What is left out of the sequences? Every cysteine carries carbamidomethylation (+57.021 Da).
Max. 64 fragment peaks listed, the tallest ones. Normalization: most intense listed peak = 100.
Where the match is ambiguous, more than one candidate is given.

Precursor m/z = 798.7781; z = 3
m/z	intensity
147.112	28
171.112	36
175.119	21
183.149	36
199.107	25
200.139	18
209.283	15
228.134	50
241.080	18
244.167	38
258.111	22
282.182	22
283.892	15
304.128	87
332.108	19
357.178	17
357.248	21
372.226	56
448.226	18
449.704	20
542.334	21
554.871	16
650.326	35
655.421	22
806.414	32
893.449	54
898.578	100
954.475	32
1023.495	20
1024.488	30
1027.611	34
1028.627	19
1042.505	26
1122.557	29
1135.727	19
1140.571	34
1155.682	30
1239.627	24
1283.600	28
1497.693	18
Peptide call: YGNLGHVNVSVVQEPLAFILPK [probable, 90%]
PTMs: none
Elemental formula: C112H176N28O30
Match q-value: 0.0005
From protein: Conserved oligomeric Golgi complex subunit 8 (COG8, Q2TBH9)
Protein positions: 543-564
Neutral mass: 2393.312 Da
Residues whose order the peaks leave open: Y1-L4, G5-V9, S10-V11, P15-I19
Annotated peaks: 147.112: y1, 244.167: y2, 282.182: internal-PLA, 357.178: internal-VQE, 357.248: y3, 448.226: b4, 542.334: internal-PLAFI, 898.578: y8, 954.475: b9, 1023.495: b10-H2O, 1024.488: b10-NH3, 1027.611: y9, 1122.557: b11-H2O, 1140.571: b11, 1155.682: y10, 1239.627: b12

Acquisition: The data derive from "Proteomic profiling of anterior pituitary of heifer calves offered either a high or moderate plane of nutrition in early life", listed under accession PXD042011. This sample is of Bos taurus origin. enzyme=trypsin. MS instrument: Q Exactive HF | fragmentation: HCD.